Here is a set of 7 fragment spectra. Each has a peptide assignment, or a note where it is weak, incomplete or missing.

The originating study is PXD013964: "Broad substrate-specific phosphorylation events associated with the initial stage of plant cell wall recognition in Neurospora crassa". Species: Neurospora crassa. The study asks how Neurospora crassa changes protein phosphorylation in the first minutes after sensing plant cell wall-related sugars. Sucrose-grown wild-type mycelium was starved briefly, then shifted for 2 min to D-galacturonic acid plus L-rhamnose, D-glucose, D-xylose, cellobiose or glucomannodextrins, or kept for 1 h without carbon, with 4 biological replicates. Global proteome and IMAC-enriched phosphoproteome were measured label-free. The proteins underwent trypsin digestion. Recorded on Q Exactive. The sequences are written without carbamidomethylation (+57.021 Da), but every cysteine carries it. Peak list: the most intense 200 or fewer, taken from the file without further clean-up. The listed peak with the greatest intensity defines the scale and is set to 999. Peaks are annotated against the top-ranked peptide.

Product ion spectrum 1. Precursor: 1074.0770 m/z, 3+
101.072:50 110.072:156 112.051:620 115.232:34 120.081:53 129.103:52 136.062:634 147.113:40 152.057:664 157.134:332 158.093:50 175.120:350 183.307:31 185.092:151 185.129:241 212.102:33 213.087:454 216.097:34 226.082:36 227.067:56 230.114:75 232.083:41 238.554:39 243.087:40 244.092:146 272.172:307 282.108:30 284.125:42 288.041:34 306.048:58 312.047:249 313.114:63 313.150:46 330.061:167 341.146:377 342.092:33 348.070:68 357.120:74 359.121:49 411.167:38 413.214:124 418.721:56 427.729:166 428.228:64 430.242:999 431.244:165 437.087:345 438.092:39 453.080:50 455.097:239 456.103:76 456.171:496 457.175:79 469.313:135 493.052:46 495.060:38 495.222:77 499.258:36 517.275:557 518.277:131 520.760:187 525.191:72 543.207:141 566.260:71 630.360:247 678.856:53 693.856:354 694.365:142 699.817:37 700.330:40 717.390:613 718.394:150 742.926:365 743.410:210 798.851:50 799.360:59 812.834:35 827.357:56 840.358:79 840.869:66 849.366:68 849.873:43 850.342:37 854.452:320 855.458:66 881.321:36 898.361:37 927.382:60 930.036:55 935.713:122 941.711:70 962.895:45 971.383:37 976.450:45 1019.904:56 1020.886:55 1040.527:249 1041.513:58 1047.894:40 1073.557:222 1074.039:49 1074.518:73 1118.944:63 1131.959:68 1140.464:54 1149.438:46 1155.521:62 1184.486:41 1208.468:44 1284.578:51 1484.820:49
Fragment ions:
y(1)	175.12
y(4)	430.24
y(5)	517.28
y(6)	630.36
y(7)	717.39
y(8)	854.45
y(8)++	427.73
y(10)	1040.53
y(10)++	520.76
y(12)	1284.58
y(13)++	699.82
y(16)++	898.36
b(2)	185.13
y(1)-NH3	158.09
y(4)-NH3	413.21
y(5)-H2O	499.26
y(8)-H2O++	418.72
y(15)-H3PO4++	798.85
y(16)-H3PO4++	849.37
a(2)	157.13
internal APD	284.13
internal PDQ	341.15
internal DQD	359.12
internal PDQD	456.17
Q immonium	101.07
H immonium	110.07
y(8)++ M+1	428.23
y(4) M+1	431.24
internal PDQD M+1	457.18
y(5) M+1	518.28
y(7) M+1	718.39
y(15)-H3PO4++ M+1	799.36
y(16)-H3PO4++ M+1	849.87
y(8) M+1	855.46
Candidate: IAPDQDS[+79.9663]TSADEDTS[+79.9663]ENEDGEHSLSPGTR 50%; alternatively IAPDQDSTS[+79.9663]ADEDTS[+79.9663]ENEDGEHSLSPGTR 20%; alternatively IAPDQDST[+79.9663]SADEDTS[+79.9663]ENEDGEHSLSPGTR 15%
Too few site-determining ions to place the modification firmly.
From protein: Uncharacterized protein (NCU08688, Q7S868)

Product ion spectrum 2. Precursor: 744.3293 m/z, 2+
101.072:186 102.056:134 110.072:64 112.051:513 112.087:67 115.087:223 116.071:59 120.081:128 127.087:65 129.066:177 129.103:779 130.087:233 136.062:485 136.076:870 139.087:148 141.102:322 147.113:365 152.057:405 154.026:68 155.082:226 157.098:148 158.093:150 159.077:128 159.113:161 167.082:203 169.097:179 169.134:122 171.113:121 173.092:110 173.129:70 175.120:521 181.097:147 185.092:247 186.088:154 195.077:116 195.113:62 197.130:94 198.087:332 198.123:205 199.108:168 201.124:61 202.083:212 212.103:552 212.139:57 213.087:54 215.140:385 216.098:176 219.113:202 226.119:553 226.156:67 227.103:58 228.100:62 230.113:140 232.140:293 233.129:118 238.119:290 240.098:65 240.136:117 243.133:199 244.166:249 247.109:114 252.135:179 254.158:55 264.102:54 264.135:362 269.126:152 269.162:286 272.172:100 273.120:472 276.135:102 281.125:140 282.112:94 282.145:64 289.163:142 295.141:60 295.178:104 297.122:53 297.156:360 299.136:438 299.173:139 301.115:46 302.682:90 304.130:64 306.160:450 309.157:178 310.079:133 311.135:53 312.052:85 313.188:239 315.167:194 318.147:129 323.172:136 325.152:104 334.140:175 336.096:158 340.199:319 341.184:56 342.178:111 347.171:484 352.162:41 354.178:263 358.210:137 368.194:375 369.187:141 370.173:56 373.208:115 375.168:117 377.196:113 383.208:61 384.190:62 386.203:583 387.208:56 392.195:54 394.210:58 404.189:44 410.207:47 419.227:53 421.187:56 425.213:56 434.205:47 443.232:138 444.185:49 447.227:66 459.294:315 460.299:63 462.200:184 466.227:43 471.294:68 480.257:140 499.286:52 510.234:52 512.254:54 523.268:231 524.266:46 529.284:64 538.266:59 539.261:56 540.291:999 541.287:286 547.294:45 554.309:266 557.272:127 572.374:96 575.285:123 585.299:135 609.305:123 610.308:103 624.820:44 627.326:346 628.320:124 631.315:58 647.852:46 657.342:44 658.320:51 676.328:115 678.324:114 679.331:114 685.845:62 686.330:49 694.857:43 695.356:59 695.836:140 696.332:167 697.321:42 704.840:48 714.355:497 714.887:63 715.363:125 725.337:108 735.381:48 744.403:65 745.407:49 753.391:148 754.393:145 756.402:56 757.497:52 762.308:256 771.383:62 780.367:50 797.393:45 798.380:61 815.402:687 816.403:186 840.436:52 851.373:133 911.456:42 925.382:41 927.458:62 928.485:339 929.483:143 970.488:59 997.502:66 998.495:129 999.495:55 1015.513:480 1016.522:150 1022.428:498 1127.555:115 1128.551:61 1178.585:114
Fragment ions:
y(1)	175.12
y(2)	232.14
y(4)	443.23
y(5)	540.29
y(6)	627.33
y(7)	714.36
y(8)	815.40
y(9)	928.49
y(10)	1015.51
y(11)	1178.59
b(2)	129.07
b(3)	310.08
y(1)-NH3	158.09
y(5)-NH3	523.27
y(6)-H2O	609.31
y(7)-H2O	696.33
y(7)-NH3	697.32
y(8)-H2O	797.39
y(8)-NH3	798.38
y(9)-NH3	911.46
y(10)-H2O	997.50
y(10)-NH3	998.50
y(12)-H3PO4++	631.32
b(3)-H3PO4	212.10
b(4)-H3PO4	375.17
b(5)-H3PO4	462.20
b(6)-H3PO4	575.29
b(7)-H3PO4	676.33
a(2)	101.07
internal SPP-H2O	264.14
internal PNG	269.13
internal SPP	282.15
internal PPN	309.16
R-NH3 immonium	112.09
Y immonium	136.08
y(7) M+1	715.36
y(8) M+1	816.40
y(9) M+1	929.48
y(10)-NH3 M+1	999.50
y(10) M+1	1016.52
Candidate: AGT[+79.9663]YSLTSSPPNGR 95%
Mass error: -0.9 ppm; Share of listed intensity explained: 29%; From protein: Ser/arg-related nuclear matrix protein (NCU03758, Q1K7B6)

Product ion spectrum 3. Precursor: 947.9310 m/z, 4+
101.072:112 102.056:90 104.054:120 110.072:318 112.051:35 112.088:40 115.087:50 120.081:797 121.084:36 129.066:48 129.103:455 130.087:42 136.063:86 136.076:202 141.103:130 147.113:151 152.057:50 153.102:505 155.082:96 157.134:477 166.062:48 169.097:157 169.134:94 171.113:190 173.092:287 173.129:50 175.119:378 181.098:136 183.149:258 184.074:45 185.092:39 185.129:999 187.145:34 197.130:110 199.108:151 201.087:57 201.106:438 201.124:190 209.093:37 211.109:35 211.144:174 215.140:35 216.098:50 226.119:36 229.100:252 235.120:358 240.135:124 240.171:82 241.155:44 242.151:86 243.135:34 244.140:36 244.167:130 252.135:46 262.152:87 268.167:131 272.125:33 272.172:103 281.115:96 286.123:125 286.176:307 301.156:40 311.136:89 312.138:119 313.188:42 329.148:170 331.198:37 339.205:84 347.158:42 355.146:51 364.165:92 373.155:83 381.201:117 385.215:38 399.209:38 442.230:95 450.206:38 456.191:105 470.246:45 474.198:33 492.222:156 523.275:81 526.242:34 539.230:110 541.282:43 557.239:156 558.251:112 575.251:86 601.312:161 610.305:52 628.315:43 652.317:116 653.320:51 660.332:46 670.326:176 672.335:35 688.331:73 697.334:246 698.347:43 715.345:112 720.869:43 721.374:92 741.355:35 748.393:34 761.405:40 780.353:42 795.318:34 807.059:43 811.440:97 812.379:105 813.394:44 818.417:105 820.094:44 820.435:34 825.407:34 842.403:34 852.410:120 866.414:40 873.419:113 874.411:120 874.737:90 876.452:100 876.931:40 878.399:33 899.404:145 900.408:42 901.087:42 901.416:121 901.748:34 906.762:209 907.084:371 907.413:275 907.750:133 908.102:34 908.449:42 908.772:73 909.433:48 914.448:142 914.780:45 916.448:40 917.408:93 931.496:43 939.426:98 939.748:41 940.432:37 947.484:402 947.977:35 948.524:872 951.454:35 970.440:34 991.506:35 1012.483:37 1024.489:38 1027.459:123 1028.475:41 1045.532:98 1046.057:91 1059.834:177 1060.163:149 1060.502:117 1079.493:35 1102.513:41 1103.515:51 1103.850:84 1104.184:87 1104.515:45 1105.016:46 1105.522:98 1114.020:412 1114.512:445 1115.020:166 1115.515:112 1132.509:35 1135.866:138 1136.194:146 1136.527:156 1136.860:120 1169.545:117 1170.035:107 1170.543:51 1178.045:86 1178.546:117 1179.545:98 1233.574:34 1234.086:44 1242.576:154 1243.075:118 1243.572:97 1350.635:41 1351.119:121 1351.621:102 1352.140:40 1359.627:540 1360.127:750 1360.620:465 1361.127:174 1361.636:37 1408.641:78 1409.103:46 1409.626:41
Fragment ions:
y(1)	175.12
y(2)	262.15
y(3)	399.21
y(4)	470.25
y(5)	541.28
y(5)+++	181.10
y(7)	795.32
b(2)	185.13
b(3)	286.18
b(24)+++	807.06
y(2)-H2O	244.14
y(3)-H2O	381.20
y(5)-H2O	523.28
y(6)-H3PO4	610.31
y(7)-H3PO4	697.33
y(9)-H3PO4	899.40
y(9)-H3PO4++	450.21
y(10)-H3PO4	970.44
y(11)-H3PO4	1027.46
y(24)-H3PO4++	1114.02
y(25)-H3PO4++	1178.05
y(26)-H3PO4++	1242.58
y(28)-H3PO4++	1359.63
b(3)-H2O	268.17
b(8)-H2O	741.36
b(9)-H2O	842.40
b(20)-H2O++	991.51
b(28)-H2O++	1352.14
a(2)	157.13
internal ASG	216.10
internal PAG	226.12
internal PMG	286.12
internal GSTT	347.16
internal PHE	364.17
internal PMGS	373.16
internal PHEQ	492.22
internal PMGSTT	575.25
Q immonium	101.07
E immonium	102.06
M immonium	104.05
H immonium	110.07
R-NH3 immonium	112.09
Y immonium	136.08
y(9)-H3PO4 M+1	900.41
y(24)-H3PO4++ M+1	1114.51
y(24)-H3PO4++ M+2	1115.02
y(24)-H3PO4++ M+3	1115.52
y(25)-H3PO4++ M+1	1178.55
y(26)-H3PO4++ M+1	1243.08
y(26)-H3PO4++ M+2	1243.57
y(28)-H3PO4++ M+1	1360.13
y(28)-H3PO4++ M+2	1360.62
y(28)-H3PO4++ M+3	1361.13
Candidate: LATPMGSTTIPHEQPAGRPGAQGYSASGASDSS[+79.9663]AAHSR 35%; alternatively LATPMGSTTIPHEQPAGRPGAQGYSASGASDSSAAHS[+79.9663]R 30%; alternatively LATPMGSTTIPHEQPAGRPGAQGYSASGASDS[+79.9663]SAAHSR 10%; alternatively LATPMGSTTIPHEQPAGRPGAQGYSASGAS[+79.9663]DSSAAHSR 5%
Too few site-determining ions to place the modification firmly.
From protein: MAP kinase kinase (mek-1, Q7RYZ6)

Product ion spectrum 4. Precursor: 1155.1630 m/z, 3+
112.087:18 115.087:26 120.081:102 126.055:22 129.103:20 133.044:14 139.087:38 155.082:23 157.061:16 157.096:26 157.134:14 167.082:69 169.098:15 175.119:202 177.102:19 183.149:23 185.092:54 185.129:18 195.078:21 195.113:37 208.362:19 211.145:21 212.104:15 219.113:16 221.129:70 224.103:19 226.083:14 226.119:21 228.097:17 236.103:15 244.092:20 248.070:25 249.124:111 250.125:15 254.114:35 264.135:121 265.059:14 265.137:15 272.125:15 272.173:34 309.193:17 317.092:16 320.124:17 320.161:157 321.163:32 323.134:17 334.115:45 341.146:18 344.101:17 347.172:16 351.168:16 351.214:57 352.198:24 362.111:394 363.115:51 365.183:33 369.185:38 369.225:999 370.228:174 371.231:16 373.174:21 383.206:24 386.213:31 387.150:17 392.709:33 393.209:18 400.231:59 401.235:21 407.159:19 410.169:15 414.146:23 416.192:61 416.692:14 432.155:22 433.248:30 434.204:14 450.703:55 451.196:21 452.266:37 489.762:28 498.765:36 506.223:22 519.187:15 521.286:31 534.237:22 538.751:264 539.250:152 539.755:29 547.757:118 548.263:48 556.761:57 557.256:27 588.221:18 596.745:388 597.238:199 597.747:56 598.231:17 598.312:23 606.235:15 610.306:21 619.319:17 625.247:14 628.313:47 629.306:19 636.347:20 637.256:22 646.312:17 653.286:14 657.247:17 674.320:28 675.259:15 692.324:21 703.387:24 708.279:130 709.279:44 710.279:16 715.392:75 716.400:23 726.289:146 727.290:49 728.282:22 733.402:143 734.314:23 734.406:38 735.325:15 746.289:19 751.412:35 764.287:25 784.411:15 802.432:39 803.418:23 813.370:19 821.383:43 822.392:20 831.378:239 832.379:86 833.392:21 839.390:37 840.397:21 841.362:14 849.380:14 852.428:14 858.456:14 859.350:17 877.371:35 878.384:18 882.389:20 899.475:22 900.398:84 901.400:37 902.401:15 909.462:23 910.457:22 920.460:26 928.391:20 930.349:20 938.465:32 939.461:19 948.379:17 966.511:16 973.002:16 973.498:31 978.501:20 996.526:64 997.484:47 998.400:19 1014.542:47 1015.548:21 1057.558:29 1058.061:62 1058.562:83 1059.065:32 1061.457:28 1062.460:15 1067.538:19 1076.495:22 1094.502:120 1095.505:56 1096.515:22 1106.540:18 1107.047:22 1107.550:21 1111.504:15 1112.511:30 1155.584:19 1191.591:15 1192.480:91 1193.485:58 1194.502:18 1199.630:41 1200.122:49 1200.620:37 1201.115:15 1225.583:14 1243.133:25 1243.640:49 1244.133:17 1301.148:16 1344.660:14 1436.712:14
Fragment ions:
y(1)	175.12
y(2)	272.17
y(3)	369.23
y(7)	831.38
y(7)++	416.19
y(10)	1192.48
y(10)++	596.75
y(11)++	653.29
b(2)	249.12
b(3)	320.16
b(4)	433.25
b(7)	692.32
b(8)	839.39
b(9)	938.47
y(3)-H2O	351.21
y(3)-NH3	352.20
y(4)-H3PO4	452.27
y(6)-H3PO4	636.35
y(7)-H3PO4	733.40
y(7)-H2O	813.37
y(8)-H3PO4	900.40
y(8)-H3PO4++	450.70
y(10)-H3PO4	1094.50
y(10)-H3PO4++	547.76
b(7)-H2O	674.32
b(8)-H2O	821.38
b(9)-H2O	920.46
a(2)	221.13
internal VG-CO	129.10
internal VG	157.10
internal AL-CO	157.13
internal PS-H2O	167.08
internal LP-CO	183.15
internal PS	185.09
internal AL	185.13
internal PP	195.11
internal LP	211.15
internal FA	219.11
internal SC	248.07
internal SPS-H2O	254.11
internal PS[+79.9663]	265.06
internal SPS	272.13
internal DGF	320.12
internal PPS[+79.9663]-H2O	344.10
internal PPS[+79.9663]	362.11
internal LSDG	373.17
internal SDGF	407.16
internal PSSC	432.16
internal PSSCS	519.19
R-NH3 immonium	112.09
F immonium	120.08
C(cam) immonium	133.04
b(2) M+1	250.13
b(3) M+1	321.16
internal PPS[+79.9663] M+1	363.12
y(3) M+1	370.23
y(3) M+2	371.23
y(7)++ M+1	416.69
y(10)-H3PO4++ M+1	548.26
y(7)-H3PO4 M+1	734.41
b(8)-H2O M+1	822.39
y(7) M+1	832.38
b(8) M+1	840.40
y(8)-H3PO4 M+1	901.40
y(8)-H3PO4 M+2	902.40
b(9) M+1	939.46
y(10)-H3PO4 M+1	1095.51
y(10)-H3PO4 M+2	1096.52
y(10) M+1	1193.49
Candidate: TFALSDGFVGTDPSPSSCSSSALPPS[+79.9663]PPST[+79.9663]PPR 75%; alternatively TFALSDGFVGTDPSPSSCSSSALPPS[+79.9663]PPS[+79.9663]TPPR 15%
Too few site-determining ions to place the modification firmly.
From protein: Nitrite reductase [NAD(P)H] (nit-6, P38681)

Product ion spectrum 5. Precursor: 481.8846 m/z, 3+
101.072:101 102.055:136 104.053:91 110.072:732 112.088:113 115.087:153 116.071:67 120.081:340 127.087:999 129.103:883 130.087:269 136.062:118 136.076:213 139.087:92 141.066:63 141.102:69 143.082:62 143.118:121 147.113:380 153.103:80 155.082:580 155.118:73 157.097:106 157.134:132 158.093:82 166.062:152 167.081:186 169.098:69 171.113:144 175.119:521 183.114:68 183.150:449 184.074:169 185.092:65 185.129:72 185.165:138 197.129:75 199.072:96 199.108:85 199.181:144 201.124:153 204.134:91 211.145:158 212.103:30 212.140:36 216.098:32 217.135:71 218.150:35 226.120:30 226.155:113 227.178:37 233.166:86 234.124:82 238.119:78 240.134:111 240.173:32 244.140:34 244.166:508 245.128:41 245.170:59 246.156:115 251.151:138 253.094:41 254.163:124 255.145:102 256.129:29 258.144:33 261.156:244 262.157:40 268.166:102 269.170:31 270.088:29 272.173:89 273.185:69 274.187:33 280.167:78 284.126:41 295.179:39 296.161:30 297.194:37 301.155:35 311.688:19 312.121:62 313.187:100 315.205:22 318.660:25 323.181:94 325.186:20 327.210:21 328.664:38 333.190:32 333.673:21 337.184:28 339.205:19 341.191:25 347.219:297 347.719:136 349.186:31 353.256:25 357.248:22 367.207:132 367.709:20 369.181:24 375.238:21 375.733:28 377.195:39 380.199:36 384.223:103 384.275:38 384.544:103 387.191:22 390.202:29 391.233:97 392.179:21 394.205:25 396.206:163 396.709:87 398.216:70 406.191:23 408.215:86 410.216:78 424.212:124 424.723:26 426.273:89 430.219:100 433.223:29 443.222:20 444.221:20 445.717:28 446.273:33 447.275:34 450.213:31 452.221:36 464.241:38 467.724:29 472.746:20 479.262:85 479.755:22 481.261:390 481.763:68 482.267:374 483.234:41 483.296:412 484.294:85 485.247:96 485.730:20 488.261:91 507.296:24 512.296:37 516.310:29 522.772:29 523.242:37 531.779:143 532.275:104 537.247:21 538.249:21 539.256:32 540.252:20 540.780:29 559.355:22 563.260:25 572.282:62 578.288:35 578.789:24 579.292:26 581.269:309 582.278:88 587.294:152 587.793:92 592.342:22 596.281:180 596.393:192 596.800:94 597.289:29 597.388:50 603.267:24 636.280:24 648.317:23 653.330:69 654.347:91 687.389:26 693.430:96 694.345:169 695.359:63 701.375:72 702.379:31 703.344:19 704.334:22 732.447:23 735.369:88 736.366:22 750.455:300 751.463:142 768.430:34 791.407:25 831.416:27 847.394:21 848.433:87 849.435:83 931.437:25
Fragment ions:
y(1)	147.11
y(2)	204.13
y(3)	261.16
y(4)	398.22
y(5)	485.25
y(7)	653.33
y(10)++	537.25
b(2)	155.08
b(3)	284.13
y(1)-H2O	129.10
y(1)-NH3	130.09
y(5)-H2O++	234.12
y(6)-NH3	539.26
y(7)-NH3++	318.66
y(10)-H3PO4++	488.26
y(11)-H3PO4++	531.78
y(12)-H2O++	636.28
a(2)	127.09
a(3)	256.13
internal SPR-H2O	323.18
internal SPR	341.19
internal PASHG	450.21
E immonium	102.06
H immonium	110.07
R-NH3 immonium	112.09
y(3) M+1	262.16
Candidate: GPESPRS[+79.9663]PASHGGK 85%; alternatively GPES[+79.9663]PRSPASHGGK 10%
Too few site-determining ions to place the modification firmly.
Mass error: +1.1 ppm; Share of listed intensity explained: 27%; From protein: S-adenosyl-L-methionine-dependent methyltransferase (NCU04909, Q7S3V8)

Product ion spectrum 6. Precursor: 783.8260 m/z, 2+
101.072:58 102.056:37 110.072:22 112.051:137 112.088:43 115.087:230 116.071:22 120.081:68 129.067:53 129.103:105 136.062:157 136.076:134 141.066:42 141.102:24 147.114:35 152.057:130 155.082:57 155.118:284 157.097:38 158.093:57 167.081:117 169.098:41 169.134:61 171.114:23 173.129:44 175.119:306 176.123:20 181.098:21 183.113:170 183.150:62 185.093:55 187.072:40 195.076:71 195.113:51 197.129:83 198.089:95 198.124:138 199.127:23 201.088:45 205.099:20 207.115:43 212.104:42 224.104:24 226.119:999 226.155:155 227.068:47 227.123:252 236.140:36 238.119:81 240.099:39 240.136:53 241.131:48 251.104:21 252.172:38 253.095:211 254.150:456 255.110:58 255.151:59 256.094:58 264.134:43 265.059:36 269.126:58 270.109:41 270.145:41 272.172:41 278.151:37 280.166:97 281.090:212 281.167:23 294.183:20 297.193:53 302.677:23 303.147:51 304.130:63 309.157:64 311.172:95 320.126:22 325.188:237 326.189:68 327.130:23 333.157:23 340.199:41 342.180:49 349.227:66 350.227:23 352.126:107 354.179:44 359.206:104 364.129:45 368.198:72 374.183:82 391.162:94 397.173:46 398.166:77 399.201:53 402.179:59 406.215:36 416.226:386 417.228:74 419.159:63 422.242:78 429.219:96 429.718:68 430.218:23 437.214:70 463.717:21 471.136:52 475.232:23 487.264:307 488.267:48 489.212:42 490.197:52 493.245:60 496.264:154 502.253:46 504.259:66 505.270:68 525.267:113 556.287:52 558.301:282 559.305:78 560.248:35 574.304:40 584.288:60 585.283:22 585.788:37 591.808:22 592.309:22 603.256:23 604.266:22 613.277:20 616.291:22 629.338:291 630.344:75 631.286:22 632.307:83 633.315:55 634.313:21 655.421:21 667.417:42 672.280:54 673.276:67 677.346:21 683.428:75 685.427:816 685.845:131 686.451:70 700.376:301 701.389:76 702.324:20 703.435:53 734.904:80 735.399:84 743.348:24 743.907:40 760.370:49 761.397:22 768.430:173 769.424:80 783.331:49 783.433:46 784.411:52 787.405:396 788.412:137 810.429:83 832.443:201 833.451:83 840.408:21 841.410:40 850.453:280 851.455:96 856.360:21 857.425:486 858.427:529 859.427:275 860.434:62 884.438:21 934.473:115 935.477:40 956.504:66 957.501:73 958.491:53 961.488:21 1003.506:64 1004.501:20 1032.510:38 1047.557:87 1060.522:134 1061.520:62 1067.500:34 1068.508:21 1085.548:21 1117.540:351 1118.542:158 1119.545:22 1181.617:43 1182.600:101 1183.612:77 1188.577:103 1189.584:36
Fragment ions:
y(1)	175.12
y(3)	359.21
y(4)	416.23
y(5)	487.26
y(6)	558.30
y(7)	629.34
y(8)	700.38
y(9)	787.41
y(10)	934.47
b(2)	281.09
b(3)	352.13
y(1)-NH3	158.09
y(3)-NH3	342.18
y(4)-NH3	399.20
y(11)-H3PO4	1003.51
y(11)-H3PO4++	502.25
y(12)-H3PO4	1060.52
y(13)-H3PO4	1117.54
y(14)-H3PO4	1188.58
b(2)-H3PO4	183.11
b(3)-H3PO4	254.15
b(4)-H3PO4	311.17
b(5)-H3PO4	368.20
a(2)	253.10
internal AGP	226.12
R-NH3 immonium	112.09
F immonium	120.08
y(1) M+1	176.12
internal AGP M+1	227.12
b(3)-H3PO4 M+1	255.15
y(4) M+1	417.23
y(5) M+1	488.27
y(6) M+1	559.31
y(7) M+1	630.34
y(9) M+1	788.41
y(10) M+1	935.48
y(11)-H3PO4 M+1	1004.50
y(12)-H3PO4 M+1	1061.52
y(13)-H3PO4 M+1	1118.54
y(13)-H3PO4 M+2	1119.55
y(14)-H3PO4 M+1	1189.58
Candidate: S[+79.9663]IAGGS[+79.9663]FSAAAAGPSR 90%
Mass error: +6.2 ppm; Share of listed intensity explained: 37%; From protein: GAT domain-containing protein (NCU01927, V5IQM5)

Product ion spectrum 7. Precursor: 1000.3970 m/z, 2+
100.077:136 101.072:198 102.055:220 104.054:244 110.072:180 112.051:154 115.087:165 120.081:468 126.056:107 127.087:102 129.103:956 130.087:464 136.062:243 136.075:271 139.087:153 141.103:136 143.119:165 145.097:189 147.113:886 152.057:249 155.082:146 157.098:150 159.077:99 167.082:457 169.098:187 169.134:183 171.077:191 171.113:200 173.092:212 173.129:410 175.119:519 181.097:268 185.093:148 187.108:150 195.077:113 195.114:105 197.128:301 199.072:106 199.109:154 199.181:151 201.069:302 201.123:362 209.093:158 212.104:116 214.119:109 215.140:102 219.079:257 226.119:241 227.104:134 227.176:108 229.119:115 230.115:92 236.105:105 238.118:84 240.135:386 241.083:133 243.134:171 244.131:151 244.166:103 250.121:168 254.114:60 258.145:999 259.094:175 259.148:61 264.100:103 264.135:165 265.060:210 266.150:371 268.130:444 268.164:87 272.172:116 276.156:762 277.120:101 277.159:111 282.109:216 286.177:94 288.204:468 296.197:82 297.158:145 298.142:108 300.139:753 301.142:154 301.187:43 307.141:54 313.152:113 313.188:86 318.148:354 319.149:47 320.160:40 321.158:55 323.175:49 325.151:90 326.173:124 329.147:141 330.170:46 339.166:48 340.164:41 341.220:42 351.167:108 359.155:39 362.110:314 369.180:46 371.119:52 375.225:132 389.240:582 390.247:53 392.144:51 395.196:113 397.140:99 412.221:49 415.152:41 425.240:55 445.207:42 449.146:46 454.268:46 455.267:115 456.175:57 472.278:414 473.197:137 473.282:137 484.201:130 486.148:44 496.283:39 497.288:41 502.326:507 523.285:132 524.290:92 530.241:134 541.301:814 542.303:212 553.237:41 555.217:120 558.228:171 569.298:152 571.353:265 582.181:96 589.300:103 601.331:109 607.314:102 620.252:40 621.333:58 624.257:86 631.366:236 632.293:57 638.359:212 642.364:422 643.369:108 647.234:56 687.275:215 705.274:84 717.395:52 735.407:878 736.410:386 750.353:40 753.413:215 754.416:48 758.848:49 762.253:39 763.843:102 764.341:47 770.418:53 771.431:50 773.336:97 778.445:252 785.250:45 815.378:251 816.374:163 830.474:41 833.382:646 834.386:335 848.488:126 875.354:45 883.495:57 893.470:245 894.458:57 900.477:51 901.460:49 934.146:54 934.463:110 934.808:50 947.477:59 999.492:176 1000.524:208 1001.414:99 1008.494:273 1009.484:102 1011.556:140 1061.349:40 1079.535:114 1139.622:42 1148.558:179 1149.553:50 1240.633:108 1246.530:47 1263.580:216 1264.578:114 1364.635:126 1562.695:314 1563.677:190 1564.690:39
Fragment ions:
y(1)	147.11
y(2)	276.16
y(3)	389.24
y(4)	502.33
y(5)	631.37
y(6)	778.45
y(7)	893.47
y(8)	1008.49
y(9)	1079.54
y(10)	1246.53
y(13)	1563.68
b(2)	173.09
y(1)-H2O	129.10
y(1)-NH3	130.09
y(2)-H2O	258.15
y(10)-H3PO4	1148.56
y(11)-H3PO4	1263.58
y(11)-H3PO4++	632.29
y(12)-H3PO4	1364.64
y(13)-H2O++	773.34
b(2)-H2O	155.08
b(4)-H3PO4	339.17
a(2)	145.10
internal DFE	392.14
internal PS[+79.9663]TTD	582.18
E immonium	102.06
F immonium	120.08
y(2)-H2O M+1	259.15
y(2) M+1	277.16
y(3) M+1	390.25
y(10)-H3PO4 M+1	1149.55
y(11)-H3PO4 M+1	1264.58
y(13) M+1	1564.69
Candidate: ATPS[+79.9663]TTDS[+79.9663]ADDFELLEK 45%; alternatively AT[+79.9663]PSTTDS[+79.9663]ADDFELLEK 35%; alternatively ATPST[+79.9663]TDS[+79.9663]ADDFELLEK 10%
Too few site-determining ions to place the modification firmly.
From protein: DnaJ domain-containing protein (NCU02490, Q7SG74)